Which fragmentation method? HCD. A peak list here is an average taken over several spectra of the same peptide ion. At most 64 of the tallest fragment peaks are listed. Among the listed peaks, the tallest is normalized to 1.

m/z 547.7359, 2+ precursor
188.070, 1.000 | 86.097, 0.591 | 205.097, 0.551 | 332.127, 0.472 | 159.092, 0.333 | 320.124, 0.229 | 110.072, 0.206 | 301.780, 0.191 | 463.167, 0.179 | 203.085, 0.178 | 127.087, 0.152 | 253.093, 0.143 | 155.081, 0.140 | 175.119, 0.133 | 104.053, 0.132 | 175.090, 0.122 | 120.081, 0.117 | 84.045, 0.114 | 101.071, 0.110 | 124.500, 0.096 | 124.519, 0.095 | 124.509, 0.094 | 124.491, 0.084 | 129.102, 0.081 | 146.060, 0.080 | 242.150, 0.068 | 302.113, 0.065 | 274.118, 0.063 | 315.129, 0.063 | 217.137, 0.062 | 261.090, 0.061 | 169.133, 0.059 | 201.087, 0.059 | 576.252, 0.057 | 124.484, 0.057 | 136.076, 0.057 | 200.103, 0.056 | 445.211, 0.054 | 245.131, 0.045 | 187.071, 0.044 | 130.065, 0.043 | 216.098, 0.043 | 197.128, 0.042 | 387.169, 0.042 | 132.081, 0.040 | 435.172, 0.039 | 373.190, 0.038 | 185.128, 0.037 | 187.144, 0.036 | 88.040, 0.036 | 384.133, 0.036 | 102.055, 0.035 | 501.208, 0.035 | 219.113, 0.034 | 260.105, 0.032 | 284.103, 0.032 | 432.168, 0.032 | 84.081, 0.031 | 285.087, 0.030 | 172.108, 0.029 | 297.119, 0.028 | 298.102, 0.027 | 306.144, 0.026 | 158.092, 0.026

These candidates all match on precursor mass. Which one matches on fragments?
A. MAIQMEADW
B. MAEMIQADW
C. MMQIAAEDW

MAEMIQADW, candidate B.

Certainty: 0.99
Explained peaks:
| m/z | ion |
|---|---|
| 84.045 | imm E-H2O |
| 86.097 | imm L/I |
| 88.040 | imm D |
| 101.071 | imm Q |
| 102.055 | imm E |
| 104.053 | imm M |
| 159.092 | imm W |
| 172.108 | QA-CO internal |
| 175.090 | a2 |
| 187.071 | AD internal |
| 200.103 | QA internal |
| 201.087 | AE internal |
| 203.085 | b2 |
| 205.097 | y1 |
| 217.137 | MI-CO internal |
| 242.150 | IQ internal |
| 245.131 | MI internal |
| 261.090 | EM internal |
| 302.113 | y2-H2O |
| 315.129 | QAD internal |
| 320.124 | y2 |
| 332.127 | b3 |
| 373.190 | MIQ internal |
| 435.172 | a4 |
| 445.211 | AEMI internal |
| 463.167 | b4 |
| 501.208 | y4-H2O |
| 576.252 | b5 |